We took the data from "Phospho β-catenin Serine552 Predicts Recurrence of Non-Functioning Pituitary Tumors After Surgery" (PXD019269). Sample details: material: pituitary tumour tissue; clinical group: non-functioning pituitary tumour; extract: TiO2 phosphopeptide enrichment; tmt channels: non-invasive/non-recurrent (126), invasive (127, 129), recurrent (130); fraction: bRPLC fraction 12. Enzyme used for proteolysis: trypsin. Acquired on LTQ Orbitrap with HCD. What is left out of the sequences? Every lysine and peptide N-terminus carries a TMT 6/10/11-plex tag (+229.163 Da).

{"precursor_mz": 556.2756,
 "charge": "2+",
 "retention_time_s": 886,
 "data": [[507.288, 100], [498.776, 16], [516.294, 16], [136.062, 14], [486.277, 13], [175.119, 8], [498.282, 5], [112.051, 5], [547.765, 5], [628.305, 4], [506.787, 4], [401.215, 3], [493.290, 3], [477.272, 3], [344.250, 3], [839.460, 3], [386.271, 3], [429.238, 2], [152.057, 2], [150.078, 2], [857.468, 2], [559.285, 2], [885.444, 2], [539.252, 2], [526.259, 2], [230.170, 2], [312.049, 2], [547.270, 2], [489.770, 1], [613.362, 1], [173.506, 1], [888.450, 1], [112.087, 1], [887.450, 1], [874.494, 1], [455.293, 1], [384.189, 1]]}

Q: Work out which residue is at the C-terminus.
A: It is arginine (R).

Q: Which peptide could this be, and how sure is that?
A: {"RS[Phospho]ASPER": 0.90, "RSAS[Phospho]PER": 0.10}
Positional isomers that this scan does not fully resolve.

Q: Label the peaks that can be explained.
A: immonium R-NH3 112.087, y1 175.119, intact tag 230.170, y3-NH3 384.189, b1 386.271, y3 401.215, b2-H3PO4 455.293, parent-H3PO4++ 507.288, parent-H2O++ 547.270, parent-NH3++ 547.765, y5 559.285, b4-H3PO4 613.362, y6-H3PO4 628.305, b6-H3PO4 839.460

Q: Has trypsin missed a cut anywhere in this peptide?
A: Yes, 1: after R1.